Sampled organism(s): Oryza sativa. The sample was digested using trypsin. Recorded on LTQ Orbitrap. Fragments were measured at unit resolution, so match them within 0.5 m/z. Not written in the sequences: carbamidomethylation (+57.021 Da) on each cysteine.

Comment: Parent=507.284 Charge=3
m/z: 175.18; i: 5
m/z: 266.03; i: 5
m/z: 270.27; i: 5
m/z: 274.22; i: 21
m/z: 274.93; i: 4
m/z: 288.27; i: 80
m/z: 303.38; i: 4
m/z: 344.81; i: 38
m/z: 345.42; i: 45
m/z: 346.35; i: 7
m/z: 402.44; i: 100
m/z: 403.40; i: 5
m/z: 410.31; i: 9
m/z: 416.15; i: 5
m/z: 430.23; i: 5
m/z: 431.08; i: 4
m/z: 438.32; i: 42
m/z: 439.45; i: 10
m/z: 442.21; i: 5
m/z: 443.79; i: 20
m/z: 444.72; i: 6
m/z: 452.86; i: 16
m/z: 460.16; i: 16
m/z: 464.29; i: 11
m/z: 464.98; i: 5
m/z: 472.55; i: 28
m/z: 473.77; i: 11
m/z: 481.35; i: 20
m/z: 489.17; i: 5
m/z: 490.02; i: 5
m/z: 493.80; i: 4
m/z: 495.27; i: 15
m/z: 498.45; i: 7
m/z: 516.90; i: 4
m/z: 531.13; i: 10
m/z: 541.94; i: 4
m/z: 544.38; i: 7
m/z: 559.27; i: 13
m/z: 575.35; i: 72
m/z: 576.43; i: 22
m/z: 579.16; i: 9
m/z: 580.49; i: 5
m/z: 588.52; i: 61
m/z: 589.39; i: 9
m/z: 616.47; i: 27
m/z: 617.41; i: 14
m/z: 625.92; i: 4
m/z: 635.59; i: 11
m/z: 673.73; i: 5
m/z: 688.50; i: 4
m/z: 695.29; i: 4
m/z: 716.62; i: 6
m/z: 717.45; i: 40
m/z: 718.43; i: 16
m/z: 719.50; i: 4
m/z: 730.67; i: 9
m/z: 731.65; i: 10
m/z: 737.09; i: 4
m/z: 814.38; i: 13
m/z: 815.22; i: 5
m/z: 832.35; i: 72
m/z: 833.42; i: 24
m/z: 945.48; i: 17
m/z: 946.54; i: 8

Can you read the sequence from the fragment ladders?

Precursor record: m/z 507.284 | charge 3+ | neutral mass 1518.830 Da.

We read the y series from the C-terminus, starting from water plus a proton (19.018):
y1 175.18: +156.16 = R
y2 288.27: +113.09 = L/I
y3 345.42: +57.15 = G
y4 460.16: +114.74 = D
y5 559.27: +99.11 = V
y6 616.47: +57.20 = G
y7 717.45: +100.98 = T
y8 832.35: +114.90 = D
y9 945.48: +113.13 = L/I
Taking the last y ion from MH+ leaves 574.36 = residues not identified by this step

b ions read from the N-terminal end; the starting point is a proton (1.007):
b 438.32: +437.31 = residues not identified by this step
b 575.35: +137.03 = H
b 688.50: +113.15 = L/I

Together the steps give [437.31]HLDTGVDGLR, with each open stretch written as its mass. I and L are not distinguished.

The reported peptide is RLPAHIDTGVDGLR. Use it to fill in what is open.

RLPA weighs 437.275, for the gap of 437.31.
Calculated mass 1518.827 Da; observed 1518.830 Da.

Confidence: 0.99
What each peak is: 175.18 -> y1, 288.27 -> y2, 345.42 -> y3, 460.16 -> y4, 559.27 -> y5, 616.47 -> y6, 717.45 -> y7, 832.35 -> y8, 945.48 -> y9, 541.94 -> y10²⁺, 625.92 -> y12²⁺, 438.32 -> b4, 575.35 -> b5, 688.50 -> b6, 344.81 -> b6²⁺, 402.44 -> b7²⁺, 452.86 -> b8²⁺, 481.35 -> b9²⁺, 531.13 -> b10²⁺, 588.52 -> b11²⁺, 442.21 -> y4-H2O, 464.29 -> y9-H2O²⁺, 410.31 -> a4, 439.45 -> b4+i, 576.43 -> b5+i, 617.41 -> y6+i, 718.43 -> y7+i, 833.42 -> y8+i, 946.54 -> y9+i